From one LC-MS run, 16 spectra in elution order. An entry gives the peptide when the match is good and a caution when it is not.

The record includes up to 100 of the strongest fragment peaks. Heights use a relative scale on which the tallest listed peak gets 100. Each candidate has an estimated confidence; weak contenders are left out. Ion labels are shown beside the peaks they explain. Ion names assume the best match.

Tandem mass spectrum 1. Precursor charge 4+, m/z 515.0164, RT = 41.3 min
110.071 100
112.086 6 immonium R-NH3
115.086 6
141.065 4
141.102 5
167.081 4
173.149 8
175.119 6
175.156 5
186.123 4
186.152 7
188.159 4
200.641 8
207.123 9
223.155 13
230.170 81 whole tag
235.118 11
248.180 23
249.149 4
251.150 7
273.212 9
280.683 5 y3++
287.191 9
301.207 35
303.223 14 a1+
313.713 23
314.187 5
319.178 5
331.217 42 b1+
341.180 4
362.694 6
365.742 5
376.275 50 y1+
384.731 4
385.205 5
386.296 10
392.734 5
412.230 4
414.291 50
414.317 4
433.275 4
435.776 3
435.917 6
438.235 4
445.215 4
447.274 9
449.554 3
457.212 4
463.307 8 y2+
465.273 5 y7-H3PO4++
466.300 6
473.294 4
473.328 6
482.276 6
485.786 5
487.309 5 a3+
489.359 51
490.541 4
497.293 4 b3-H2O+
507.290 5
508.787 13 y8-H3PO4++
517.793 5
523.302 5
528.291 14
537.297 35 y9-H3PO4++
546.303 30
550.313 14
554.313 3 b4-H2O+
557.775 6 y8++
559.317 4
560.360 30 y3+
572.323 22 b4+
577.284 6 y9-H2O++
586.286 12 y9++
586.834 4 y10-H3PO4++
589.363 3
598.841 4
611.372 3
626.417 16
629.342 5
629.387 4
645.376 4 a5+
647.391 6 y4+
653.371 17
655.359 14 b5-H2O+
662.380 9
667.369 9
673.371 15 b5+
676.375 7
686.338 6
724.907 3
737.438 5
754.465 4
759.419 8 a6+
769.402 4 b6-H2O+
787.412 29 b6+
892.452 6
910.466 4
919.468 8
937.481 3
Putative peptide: [+229.1629]-TPSGTNVGSS[+79.9663]GRSPSK[+229.1629] 0.60; or [+229.1629]-TPSGTNVGSSGRS[+79.9663]PSK[+229.1629] 0.30; or [+229.1629]-TPSGTNVGS[+79.9663]SGRSPSK[+229.1629] 0.10
The doubt is over which residue is modified.

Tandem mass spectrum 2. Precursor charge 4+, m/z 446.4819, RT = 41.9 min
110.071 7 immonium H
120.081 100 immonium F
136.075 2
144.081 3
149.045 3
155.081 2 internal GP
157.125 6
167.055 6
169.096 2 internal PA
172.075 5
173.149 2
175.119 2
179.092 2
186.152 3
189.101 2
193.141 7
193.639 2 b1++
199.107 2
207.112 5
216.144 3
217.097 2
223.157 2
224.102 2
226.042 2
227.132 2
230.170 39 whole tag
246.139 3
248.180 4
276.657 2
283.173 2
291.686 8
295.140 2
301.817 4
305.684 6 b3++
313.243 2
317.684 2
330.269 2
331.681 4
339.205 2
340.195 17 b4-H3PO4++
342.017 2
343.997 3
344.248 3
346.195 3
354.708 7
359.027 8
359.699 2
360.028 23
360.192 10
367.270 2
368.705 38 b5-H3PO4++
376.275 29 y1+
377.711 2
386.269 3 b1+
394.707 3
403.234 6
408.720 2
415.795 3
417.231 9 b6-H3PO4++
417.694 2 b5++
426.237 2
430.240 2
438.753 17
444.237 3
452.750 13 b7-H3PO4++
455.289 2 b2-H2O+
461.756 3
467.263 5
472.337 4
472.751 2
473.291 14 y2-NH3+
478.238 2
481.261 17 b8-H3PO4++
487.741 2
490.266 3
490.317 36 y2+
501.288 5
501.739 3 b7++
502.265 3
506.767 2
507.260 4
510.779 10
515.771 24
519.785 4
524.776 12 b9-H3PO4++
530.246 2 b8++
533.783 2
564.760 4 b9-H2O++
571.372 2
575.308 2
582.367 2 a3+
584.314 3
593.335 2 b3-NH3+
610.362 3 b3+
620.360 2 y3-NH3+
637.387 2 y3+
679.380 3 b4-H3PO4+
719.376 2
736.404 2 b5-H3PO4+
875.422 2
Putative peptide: [+229.1629]-RSHS[+79.9663]GPAGSFNK[+229.1629] 0.98

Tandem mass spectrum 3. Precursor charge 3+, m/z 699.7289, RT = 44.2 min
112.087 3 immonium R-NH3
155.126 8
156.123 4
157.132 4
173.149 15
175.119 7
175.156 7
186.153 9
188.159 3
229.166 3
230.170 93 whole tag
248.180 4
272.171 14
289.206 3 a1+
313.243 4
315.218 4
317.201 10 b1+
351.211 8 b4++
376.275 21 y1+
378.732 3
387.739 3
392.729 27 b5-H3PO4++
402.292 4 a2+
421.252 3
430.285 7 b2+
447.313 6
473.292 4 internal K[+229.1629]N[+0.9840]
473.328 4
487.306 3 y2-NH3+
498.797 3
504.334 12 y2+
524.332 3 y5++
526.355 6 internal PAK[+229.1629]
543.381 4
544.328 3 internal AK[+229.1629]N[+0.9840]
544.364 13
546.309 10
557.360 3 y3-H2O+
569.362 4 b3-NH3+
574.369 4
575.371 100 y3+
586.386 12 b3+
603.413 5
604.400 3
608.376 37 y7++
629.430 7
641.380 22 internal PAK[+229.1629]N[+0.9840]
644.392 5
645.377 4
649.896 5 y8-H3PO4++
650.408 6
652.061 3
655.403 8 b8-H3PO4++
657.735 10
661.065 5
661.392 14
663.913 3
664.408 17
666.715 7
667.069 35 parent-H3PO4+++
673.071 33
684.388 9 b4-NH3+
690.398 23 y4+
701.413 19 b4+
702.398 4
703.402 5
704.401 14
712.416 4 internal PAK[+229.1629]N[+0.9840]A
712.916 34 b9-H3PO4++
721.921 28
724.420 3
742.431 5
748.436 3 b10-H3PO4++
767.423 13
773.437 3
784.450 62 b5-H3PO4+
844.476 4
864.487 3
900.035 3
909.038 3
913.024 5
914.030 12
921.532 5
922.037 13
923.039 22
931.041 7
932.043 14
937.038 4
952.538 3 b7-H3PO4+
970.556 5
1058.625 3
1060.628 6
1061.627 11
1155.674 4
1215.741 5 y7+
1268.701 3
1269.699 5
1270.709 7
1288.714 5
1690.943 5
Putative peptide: [+229.1629]-SIRDT[+79.9663]PAK[+229.1629]N[+0.9840]AQK[+229.1629] 0.90

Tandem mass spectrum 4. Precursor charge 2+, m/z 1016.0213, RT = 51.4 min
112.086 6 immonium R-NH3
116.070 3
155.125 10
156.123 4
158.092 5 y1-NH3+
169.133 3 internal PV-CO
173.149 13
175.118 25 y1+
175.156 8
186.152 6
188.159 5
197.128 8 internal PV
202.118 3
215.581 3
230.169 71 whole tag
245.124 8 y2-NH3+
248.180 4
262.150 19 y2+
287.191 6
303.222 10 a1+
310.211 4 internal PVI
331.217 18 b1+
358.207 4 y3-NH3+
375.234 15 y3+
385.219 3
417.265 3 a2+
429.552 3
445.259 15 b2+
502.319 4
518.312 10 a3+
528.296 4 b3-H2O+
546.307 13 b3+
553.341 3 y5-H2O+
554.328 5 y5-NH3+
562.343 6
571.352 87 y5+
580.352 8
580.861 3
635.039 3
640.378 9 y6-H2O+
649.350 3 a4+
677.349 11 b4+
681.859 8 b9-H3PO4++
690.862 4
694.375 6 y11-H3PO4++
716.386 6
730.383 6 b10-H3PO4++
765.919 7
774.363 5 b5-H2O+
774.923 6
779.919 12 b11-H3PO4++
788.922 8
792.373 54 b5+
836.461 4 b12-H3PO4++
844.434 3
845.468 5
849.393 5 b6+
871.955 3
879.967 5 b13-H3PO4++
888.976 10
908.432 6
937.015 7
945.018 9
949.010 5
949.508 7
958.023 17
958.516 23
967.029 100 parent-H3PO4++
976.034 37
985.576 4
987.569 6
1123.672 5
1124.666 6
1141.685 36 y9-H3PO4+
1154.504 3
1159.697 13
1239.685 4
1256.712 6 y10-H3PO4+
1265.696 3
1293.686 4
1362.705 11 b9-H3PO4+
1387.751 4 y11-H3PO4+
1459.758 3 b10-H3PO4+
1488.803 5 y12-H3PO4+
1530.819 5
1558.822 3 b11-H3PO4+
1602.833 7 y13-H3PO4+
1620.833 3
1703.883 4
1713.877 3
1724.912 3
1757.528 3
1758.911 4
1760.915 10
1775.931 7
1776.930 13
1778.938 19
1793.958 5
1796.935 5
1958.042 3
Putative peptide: [+229.1629]-TNTMN[+0.9840]GS[+79.9663]K[+229.1629]SPVISR 0.90

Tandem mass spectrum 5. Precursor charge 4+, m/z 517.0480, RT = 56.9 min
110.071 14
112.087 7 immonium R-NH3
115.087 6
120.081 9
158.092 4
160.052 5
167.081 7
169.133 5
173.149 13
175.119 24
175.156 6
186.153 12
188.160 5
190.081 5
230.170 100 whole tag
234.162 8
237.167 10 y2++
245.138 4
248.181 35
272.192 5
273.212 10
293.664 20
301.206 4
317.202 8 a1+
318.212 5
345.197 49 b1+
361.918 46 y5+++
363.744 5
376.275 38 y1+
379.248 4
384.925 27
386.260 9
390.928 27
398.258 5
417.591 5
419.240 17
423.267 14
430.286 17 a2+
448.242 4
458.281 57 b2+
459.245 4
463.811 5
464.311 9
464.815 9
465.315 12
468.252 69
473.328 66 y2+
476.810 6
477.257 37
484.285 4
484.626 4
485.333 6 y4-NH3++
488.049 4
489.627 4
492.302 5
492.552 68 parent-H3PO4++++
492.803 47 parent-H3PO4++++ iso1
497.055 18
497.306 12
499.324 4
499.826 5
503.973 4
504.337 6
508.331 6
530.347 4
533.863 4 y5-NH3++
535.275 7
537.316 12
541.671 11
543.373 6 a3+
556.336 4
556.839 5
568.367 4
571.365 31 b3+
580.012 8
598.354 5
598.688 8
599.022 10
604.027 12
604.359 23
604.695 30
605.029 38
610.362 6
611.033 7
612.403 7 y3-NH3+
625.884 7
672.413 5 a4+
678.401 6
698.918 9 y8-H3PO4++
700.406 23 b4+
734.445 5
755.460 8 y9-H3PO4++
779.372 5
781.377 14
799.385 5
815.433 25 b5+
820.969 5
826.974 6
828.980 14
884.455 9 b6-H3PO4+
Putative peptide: [+229.1629]-DLLEDS[+79.9663]PK[+229.1629]RPK[+229.1629] 0.99

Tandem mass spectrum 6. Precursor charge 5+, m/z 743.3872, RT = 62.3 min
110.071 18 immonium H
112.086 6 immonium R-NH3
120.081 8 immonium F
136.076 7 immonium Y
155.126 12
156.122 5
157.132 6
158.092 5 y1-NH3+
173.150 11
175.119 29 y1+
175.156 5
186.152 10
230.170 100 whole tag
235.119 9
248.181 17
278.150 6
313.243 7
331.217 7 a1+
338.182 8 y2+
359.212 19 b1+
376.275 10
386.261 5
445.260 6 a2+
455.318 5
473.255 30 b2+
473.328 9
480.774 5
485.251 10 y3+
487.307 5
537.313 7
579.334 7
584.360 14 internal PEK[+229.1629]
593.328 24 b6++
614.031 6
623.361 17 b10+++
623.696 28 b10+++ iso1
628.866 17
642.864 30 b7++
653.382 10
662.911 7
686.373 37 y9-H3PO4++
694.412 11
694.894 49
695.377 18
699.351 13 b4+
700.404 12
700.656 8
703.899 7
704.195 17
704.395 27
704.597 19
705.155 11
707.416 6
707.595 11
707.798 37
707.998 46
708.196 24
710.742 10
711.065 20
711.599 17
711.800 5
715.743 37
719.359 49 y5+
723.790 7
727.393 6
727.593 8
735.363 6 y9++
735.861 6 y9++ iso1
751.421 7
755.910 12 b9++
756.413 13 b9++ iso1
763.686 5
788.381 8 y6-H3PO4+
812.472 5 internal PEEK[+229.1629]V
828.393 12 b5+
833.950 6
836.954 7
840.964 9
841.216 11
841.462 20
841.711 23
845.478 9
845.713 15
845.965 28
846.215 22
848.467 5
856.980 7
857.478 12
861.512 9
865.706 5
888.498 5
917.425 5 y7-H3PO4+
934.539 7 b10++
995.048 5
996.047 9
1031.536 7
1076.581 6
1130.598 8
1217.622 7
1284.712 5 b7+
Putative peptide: [+229.1629]-ENPEEK[+229.1629]VPEK[+229.1629]PPT[+79.9663]PK[+229.1629]ES[+79.9663]PHFYR selected as M+1 0.99

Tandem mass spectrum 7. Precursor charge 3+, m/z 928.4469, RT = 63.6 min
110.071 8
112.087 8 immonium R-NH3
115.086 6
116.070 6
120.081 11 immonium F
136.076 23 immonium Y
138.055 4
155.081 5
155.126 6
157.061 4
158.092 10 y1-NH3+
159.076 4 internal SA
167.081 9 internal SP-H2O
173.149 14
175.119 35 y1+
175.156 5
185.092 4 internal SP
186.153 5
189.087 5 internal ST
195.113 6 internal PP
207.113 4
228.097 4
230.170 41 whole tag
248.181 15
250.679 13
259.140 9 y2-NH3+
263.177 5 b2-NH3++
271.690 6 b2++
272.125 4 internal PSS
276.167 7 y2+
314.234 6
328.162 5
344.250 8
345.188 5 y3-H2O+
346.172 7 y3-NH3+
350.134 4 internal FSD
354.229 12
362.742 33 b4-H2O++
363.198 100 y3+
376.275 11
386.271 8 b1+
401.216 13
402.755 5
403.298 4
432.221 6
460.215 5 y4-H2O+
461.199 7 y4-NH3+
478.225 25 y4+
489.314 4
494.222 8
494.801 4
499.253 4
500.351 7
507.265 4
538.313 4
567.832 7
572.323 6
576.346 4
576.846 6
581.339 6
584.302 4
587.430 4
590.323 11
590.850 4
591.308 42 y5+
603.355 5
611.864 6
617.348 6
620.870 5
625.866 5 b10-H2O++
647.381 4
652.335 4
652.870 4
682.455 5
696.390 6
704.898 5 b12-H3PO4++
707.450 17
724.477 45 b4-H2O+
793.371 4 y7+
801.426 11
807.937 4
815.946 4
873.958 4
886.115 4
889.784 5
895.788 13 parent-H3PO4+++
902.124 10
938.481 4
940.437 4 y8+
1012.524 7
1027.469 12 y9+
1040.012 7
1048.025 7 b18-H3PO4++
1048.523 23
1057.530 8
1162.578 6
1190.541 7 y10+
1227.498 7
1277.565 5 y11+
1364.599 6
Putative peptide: [+229.1629]-RRLSPPSSSAAS[+79.9663]SYSFSDLN[+0.9840]STR 0.90

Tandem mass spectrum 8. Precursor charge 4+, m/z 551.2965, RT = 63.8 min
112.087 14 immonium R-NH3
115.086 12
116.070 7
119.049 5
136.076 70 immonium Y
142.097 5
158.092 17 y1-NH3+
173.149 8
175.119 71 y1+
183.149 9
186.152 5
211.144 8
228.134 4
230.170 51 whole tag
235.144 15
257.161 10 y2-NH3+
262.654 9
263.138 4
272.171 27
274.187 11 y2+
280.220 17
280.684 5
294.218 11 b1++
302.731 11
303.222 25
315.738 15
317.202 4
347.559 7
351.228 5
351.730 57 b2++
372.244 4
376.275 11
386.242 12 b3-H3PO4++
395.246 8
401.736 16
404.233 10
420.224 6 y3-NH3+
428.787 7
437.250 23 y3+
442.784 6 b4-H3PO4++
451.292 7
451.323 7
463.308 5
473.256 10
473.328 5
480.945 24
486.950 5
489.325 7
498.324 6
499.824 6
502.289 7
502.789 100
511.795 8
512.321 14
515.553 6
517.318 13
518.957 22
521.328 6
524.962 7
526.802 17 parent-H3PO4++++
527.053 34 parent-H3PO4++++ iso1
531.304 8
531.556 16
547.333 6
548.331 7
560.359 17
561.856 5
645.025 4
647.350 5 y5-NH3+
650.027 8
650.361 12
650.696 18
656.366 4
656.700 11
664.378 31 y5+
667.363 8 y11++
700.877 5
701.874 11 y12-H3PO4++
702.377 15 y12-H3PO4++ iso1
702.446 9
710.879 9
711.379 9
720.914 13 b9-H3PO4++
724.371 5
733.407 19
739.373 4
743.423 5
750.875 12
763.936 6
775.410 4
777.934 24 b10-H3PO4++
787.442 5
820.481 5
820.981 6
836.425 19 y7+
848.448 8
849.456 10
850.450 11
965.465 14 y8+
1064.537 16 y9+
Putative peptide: [+229.1629]-K[+229.1629]N[+0.9840]S[+79.9663]LRVEGDNIYVR 0.90

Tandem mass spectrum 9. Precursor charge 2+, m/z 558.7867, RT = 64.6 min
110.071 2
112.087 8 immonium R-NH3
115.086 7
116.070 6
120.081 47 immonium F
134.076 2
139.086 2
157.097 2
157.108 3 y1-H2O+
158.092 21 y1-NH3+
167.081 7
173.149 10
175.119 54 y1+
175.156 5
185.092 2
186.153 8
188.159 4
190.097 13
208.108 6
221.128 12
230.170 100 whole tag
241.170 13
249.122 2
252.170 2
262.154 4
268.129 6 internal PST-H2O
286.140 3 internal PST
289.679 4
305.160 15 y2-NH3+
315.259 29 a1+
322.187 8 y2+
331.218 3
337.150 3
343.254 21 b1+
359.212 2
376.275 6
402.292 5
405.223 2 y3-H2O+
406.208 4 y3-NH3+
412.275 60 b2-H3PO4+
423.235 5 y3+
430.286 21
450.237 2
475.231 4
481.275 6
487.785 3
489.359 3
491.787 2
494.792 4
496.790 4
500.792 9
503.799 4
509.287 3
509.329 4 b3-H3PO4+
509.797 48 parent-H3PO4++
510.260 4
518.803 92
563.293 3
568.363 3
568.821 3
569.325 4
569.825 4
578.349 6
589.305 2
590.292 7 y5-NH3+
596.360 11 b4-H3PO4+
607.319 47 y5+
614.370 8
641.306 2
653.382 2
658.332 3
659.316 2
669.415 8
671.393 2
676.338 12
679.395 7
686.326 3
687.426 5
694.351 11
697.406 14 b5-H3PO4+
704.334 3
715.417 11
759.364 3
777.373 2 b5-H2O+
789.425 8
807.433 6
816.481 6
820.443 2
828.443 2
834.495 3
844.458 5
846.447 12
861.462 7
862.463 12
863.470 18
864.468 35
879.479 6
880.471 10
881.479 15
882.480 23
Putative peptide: [+229.1629]-IS[+79.9663]PSTFR 0.99

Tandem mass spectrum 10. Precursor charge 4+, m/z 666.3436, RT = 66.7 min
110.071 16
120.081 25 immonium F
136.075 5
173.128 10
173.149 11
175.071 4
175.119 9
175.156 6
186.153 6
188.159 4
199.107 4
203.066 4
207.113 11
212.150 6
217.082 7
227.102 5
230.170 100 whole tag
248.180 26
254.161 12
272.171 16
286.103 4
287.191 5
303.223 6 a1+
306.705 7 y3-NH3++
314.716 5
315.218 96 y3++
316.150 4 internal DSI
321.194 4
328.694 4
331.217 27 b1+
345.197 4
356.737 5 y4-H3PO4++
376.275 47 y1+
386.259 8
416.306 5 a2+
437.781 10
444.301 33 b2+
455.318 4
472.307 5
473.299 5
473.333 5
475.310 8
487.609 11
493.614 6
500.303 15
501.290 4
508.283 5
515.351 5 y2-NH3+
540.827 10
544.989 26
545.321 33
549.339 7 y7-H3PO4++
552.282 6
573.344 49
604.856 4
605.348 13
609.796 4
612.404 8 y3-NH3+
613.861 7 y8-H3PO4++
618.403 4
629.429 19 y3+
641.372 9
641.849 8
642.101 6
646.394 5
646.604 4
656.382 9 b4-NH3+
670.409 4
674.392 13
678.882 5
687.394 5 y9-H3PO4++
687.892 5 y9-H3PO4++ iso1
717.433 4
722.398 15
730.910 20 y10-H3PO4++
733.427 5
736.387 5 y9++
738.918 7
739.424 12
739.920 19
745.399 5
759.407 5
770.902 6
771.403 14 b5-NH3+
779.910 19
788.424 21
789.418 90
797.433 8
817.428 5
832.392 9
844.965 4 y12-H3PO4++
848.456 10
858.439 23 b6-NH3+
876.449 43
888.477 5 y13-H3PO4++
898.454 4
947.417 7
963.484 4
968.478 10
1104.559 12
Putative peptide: [+229.1629]-TLQTDSIDSFETQRT[+79.9663]PRK[+229.1629] selected as M+1 0.45; or [+229.1629]-TLQ[+0.9840]TDS[+79.9663]IDSFETQRTPRK[+229.1629] 0.35; or none of these 0.20

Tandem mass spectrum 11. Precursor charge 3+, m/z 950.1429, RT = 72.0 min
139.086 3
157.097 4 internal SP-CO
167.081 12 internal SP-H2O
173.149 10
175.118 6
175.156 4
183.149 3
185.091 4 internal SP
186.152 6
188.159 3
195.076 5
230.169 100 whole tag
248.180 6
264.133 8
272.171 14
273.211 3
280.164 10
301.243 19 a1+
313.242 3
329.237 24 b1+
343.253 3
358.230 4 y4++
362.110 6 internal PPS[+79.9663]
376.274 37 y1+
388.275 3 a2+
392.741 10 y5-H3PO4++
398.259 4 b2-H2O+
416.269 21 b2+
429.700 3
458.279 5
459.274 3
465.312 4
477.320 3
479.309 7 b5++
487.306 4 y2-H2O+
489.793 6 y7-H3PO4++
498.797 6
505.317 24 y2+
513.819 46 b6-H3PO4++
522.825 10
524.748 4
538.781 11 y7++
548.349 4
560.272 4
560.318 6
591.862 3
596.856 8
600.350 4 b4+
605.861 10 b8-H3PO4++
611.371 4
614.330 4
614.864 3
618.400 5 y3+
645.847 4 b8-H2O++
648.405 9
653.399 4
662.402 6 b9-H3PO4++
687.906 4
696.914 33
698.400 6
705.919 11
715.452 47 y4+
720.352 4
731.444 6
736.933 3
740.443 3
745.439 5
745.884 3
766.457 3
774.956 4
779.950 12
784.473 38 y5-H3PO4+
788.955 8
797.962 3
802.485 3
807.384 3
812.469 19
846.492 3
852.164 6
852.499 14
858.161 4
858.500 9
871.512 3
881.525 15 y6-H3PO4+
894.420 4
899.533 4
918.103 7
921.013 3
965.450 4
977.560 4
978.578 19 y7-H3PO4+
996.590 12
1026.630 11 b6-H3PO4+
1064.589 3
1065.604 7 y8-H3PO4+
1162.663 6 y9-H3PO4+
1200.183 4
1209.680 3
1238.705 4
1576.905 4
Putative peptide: [+229.1629]-VSPSK[+229.1629]S[+79.9663]PSLS[+79.9663]PSPPS[+79.9663]PLEK[+229.1629] 0.55; or [+229.1629]-VSPSK[+229.1629]S[+79.9663]PSLS[+79.9663]PS[+79.9663]PPSPLEK[+229.1629] 0.30; or [+229.1629]-VSPSK[+229.1629]S[+79.9663]PSLSPS[+79.9663]PPS[+79.9663]PLEK[+229.1629] 0.05
The doubt is over which residue is modified.

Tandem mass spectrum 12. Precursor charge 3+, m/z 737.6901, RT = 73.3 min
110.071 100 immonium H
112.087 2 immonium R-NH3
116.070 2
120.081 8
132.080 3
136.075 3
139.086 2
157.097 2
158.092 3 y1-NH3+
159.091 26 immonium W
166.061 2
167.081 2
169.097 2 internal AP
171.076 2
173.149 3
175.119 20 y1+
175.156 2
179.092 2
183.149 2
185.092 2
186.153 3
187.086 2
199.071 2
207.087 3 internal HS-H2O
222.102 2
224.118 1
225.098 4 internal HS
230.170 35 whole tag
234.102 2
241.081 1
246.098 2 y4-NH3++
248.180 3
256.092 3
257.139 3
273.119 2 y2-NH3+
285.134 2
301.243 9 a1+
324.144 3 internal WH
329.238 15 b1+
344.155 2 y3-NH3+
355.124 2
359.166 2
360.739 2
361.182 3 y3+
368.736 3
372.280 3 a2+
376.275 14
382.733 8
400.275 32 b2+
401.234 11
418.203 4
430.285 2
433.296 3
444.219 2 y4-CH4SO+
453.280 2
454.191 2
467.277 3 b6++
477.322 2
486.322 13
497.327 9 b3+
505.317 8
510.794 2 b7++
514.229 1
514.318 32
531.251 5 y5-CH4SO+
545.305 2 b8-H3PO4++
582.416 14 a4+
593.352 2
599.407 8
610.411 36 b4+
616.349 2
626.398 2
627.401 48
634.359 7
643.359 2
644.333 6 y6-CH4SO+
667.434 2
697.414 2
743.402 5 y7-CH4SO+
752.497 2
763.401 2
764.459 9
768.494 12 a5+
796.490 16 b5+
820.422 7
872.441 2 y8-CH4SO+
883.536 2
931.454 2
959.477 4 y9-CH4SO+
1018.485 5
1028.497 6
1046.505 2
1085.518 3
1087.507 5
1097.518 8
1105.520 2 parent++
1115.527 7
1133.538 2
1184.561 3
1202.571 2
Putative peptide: [+229.1629]-VAPLWHSS[+79.9663]SEVISM[+15.9949]ADR selected as M+1 0.55; or [+229.1629]-VAPLWHSSSEVIS[+79.9663]M[+15.9949]ADR selected as M+1 0.10; or [+229.1629]-VAPLWHS[+79.9663]SSEVISM[+15.9949]ADR selected as M+1 0.10; or [+229.1629]-VAPLWHSSS[+79.9663]EVISM[+15.9949]ADR selected as M+1 0.10; or none of these 0.15
The doubt is over which residue is modified.

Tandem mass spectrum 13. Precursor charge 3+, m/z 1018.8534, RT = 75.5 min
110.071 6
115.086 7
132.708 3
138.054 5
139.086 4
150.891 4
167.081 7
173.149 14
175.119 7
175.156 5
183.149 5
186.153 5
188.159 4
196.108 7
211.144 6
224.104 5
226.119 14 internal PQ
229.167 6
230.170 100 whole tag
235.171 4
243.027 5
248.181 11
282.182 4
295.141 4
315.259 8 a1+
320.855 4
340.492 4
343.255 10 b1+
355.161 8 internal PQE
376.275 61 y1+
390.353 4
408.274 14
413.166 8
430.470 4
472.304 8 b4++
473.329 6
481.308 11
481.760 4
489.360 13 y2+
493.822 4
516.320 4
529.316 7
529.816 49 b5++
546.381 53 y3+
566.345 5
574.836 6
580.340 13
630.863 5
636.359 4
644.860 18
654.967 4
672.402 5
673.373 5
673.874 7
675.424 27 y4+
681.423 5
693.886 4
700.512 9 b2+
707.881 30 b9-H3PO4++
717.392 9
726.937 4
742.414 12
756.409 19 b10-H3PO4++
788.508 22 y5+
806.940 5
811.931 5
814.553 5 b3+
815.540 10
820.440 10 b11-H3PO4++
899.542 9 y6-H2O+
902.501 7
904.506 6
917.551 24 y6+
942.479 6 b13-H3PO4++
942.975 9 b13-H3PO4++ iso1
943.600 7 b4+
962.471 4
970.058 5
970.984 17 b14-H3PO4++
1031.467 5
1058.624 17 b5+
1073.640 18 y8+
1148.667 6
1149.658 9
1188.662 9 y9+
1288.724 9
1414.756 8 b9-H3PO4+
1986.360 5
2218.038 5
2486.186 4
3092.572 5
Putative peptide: [+229.1629]-IK[+229.1629]NEN[+0.9840]T[+79.9663]EGSPQEDGVELEGLK[+229.1629] 0.85; or none of these 0.15

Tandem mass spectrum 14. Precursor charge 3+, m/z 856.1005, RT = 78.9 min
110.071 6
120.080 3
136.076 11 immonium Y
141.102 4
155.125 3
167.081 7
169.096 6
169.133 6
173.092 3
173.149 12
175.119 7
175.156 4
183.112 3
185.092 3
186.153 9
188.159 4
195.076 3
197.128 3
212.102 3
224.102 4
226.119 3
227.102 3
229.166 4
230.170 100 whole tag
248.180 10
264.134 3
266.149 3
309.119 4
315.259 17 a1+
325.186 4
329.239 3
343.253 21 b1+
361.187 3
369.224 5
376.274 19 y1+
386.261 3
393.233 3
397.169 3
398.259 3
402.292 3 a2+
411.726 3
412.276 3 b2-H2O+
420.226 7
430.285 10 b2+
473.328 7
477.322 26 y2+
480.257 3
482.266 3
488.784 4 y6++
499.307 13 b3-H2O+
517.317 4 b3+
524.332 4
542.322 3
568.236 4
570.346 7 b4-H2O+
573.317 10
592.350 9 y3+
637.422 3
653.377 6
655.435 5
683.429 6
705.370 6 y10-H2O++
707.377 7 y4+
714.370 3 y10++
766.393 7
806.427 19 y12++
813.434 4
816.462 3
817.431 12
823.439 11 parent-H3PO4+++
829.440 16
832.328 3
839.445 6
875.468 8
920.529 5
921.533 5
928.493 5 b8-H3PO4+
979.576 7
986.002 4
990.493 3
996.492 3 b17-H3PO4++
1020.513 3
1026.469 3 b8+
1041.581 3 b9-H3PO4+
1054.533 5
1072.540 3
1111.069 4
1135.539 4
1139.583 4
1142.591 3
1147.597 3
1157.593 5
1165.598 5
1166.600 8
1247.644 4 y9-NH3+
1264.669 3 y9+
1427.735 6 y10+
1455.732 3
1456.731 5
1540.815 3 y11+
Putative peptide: [+229.1629]-LSSAT[+79.9663]AN[+0.9840]ALYSSNLRDDTK[+229.1629] 0.90

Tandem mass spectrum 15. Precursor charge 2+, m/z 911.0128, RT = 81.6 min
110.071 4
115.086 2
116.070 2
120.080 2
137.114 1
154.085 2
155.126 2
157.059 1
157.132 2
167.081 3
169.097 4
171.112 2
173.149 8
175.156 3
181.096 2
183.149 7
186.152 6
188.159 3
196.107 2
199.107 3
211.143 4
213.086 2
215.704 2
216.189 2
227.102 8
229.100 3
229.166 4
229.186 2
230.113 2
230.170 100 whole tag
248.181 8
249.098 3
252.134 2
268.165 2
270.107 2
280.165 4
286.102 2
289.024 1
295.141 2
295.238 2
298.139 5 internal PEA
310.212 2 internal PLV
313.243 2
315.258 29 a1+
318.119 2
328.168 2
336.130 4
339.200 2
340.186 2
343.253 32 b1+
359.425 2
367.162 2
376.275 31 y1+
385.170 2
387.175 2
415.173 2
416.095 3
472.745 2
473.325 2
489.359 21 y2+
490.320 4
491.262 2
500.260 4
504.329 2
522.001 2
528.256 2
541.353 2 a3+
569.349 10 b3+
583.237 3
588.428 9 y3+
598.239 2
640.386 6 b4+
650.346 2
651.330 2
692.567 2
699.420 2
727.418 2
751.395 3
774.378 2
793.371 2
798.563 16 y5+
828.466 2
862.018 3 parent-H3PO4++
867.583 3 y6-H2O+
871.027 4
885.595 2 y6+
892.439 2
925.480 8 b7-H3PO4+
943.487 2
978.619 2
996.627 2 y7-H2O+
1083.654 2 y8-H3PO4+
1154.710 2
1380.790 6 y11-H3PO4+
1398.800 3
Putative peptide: [+229.1629]-LPEAS[+79.9663]Q[+0.9840]SPLVLK[+229.1629] 0.90

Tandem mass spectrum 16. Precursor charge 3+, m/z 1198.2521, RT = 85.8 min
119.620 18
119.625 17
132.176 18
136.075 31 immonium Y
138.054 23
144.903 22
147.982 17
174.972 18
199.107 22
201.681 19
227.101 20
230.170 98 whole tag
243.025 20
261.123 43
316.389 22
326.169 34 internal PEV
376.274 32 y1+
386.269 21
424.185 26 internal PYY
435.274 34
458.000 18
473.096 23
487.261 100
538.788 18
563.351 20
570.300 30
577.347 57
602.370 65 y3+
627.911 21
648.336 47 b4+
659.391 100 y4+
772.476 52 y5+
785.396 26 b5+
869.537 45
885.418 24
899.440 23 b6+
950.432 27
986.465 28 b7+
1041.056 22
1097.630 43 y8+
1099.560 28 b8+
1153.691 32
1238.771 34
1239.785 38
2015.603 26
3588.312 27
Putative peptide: [+229.1629]-ETTSHNSLTT[+79.9663]PC[+57.0215]YTPYYVAPEVLGPEK[+229.1629] 0.40; or [+229.1629]-ETTSHNSLTTPC[+57.0215]YT[+79.9663]PYYVAPEVLGPEK[+229.1629] 0.15; or [+229.1629]-ETTSHNSLTTPC[+57.0215]YTPYY[+79.9663]VAPEVLGPEK[+229.1629] 0.10; or [+229.1629]-ETTSHNSLTTPC[+57.0215]YTPY[+79.9663]YVAPEVLGPEK[+229.1629] 0.10; or none of these 0.25
The doubt is over which residue is modified.

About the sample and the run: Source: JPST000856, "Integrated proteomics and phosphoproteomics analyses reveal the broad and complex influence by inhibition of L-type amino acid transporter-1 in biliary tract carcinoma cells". Biological source: Homo sapiens. Sample conditions: strain: HuCCT1; material: biliary tract cancer cells; extract: IMAC phosphopeptide enrichment. Proteins were subjected to digestion with trypsin. Data acquired on Q Exactive.